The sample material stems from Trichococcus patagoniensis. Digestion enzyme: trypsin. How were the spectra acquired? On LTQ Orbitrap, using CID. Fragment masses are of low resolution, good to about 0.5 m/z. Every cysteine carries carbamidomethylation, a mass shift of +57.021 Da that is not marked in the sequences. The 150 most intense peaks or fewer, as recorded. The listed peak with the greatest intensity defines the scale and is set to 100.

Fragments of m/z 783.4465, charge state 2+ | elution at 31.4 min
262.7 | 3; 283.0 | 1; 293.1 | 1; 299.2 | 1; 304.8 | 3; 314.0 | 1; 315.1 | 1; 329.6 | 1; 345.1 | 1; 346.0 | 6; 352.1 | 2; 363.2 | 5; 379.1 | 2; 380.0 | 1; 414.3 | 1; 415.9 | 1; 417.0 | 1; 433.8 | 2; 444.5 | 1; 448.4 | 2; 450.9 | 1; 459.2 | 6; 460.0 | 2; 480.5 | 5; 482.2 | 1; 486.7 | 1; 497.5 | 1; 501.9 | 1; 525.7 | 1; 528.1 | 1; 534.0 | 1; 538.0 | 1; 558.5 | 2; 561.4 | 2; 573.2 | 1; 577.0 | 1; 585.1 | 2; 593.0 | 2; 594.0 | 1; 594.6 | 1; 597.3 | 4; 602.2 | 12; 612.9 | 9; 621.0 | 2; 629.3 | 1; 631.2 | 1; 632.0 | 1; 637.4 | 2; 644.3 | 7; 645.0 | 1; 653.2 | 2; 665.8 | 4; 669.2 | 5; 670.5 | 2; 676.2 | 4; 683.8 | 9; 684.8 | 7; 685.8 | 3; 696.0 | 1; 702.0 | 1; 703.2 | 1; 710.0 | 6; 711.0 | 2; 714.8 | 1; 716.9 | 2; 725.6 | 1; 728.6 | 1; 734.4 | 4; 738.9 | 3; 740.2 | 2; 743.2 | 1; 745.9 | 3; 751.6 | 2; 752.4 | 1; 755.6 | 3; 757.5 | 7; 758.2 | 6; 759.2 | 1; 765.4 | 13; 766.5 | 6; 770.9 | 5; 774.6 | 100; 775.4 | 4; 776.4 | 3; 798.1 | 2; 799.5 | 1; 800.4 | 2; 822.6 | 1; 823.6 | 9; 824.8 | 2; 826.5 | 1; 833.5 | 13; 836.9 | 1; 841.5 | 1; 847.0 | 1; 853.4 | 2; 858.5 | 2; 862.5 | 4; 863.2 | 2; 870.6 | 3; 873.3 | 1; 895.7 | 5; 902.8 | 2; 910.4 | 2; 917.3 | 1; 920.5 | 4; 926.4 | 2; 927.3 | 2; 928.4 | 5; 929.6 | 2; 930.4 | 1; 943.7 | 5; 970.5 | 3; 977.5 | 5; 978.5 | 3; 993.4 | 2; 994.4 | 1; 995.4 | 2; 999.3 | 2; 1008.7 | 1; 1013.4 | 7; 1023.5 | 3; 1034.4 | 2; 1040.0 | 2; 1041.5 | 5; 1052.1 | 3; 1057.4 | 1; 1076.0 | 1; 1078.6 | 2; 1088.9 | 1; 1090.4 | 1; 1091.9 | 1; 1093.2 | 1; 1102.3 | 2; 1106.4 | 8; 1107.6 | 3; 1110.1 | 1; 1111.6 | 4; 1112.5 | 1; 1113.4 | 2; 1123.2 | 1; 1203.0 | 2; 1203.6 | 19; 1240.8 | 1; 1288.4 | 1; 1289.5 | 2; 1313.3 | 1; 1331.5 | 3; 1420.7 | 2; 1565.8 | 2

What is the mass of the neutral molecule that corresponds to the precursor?
The calculation (m/z − 1.00728) × 2 returns 1564.878 Da.

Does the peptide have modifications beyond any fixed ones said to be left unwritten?
Negative.

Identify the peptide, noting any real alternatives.
QAYPLGLGHAVLQAK, very high

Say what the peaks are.
363.2  b3
459.2  y4
602.2  a6 or y12^2
612.9  b6-17
683.8  y13^2
774.6  p-18^2
823.6  y8
920.5  b9-17
1203.6  y12 or b12-17
1331.5  b13-17

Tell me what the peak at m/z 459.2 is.
m/z 459.2 = y4; the last 4 residues (LQAK), charge 1+.